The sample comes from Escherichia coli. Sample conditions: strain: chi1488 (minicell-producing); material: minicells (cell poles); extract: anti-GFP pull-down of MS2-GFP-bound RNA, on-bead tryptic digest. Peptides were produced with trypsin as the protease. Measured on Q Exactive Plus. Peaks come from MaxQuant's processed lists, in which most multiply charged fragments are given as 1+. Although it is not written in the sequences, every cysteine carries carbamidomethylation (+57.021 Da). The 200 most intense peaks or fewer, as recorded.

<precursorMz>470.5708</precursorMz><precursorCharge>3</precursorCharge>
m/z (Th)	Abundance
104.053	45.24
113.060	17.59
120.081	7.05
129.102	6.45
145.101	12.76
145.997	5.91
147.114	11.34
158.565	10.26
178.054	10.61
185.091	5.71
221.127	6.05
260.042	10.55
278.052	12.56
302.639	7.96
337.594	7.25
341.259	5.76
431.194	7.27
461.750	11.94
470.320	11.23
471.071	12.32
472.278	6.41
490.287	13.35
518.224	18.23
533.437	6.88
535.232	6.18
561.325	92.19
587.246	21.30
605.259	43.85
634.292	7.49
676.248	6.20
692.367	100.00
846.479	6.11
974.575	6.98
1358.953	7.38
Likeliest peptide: SPAFDSIMAETLK (very high, 99%)
PTMs: none; Chemical formula: C62H100N14O21S; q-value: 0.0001; Source protein: Periplasmic oligopeptide-binding protein OppA (oppA, P23843); Organism: Escherichia coli; Observed mass: 1408.691 Da; Order not fixed by the main ion series: S1-P2, A3-D5, E10-L12
Peaks accounted for:
104.053  imm M
120.081  imm F
129.102  y(1)-18
147.114  y(1)
185.091  b(2)
431.194  internal-PAFD
472.278  y(4)-18
490.287  y(4)
518.224  b(5)
561.325  y(5)
587.246  b(6)-18
605.259  b(6)
692.367  y(6)